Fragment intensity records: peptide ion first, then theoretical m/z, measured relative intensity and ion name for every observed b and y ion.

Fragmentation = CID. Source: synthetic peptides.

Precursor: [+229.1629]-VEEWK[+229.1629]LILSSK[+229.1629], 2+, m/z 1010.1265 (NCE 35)
[
[329.239,10] (b1)
[376.276,33] (y1)
[445.300,4] (y6++)
[458.281,35] (b2)
[463.308,43] (y2)
[550.340,86] (y3)
[565.834,13] (b5++)
[587.324,48] (b3)
[622.376,30] (b6++)
[623.929,10] (y7++)
[663.424,91] (y4)
[678.918,37] (b7++)
[716.968,84] (y8++)
[735.460,33] (b8++)
[773.403,23] (b4)
[776.508,65] (y5)
[778.976,10] (b9++)
[781.490,76] (y9++)
[822.492,9] (b10++)
[846.011,62] (y10++)
[889.592,75] (y6)
[1130.661,85] (b5)
[1243.745,91] (b6)
[1246.850,41] (y7)
[1356.829,100] (b7)
[1432.929,44] (y8)
[1469.913,71] (b8)
[1556.945,21] (b9)
[1561.972,21] (y9)
[1643.977,8] (b10)
[1691.014,28] (y10)
]

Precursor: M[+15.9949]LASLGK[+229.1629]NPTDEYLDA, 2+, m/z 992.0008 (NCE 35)
[
[332.164,3] (b3)
[419.196,1] (b4)
[481.229,2] (y4)
[532.280,2] (b5)
[589.301,1] (b6)
[610.272,2] (y5)
[629.855,2] (b10++)
[687.368,6] (b11++)
[697.854,2] (y10++)
[725.299,3] (y6)
[726.364,3] (y11++)
[751.890,15] (b12++)
[782.906,5] (y12++)
[826.346,8] (y7)
[833.421,43] (b13++)
[861.941,9] (y14++)
[889.963,52] (b14++)
[918.483,3] (y15++)
[923.399,28] (y8)
[946.559,56] (b7)
[947.477,100] (b15++)
[1037.442,13] (y9)
[1060.602,37] (b8)
[1157.655,1] (b9)
[1258.703,7] (b10)
[1373.730,9] (b11)
[1394.700,3] (y10)
[1451.722,14] (y11)
[1502.772,5] (b12)
[1564.806,3] (y12)
[1651.838,7] (y13)
]

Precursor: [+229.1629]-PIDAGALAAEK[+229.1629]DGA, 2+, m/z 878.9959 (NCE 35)
[
[440.307,6] (b2)
[555.334,59] (b3)
[619.361,12] (y4)
[626.371,7] (b4)
[683.393,6] (b5)
[748.404,19] (y5)
[754.430,12] (b6)
[805.961,100] (b12++)
[819.441,11] (y6)
[834.472,9] (b13++)
[867.514,6] (b7)
[890.478,10] (y7)
[938.551,9] (b8)
[1003.562,9] (y8)
[1009.588,6] (b9)
[1074.599,4] (y9)
[1131.621,13] (y10)
[1138.631,8] (b10)
[1202.658,51] (y11)
[1317.685,10] (y12)
[1430.769,1] (y13)
]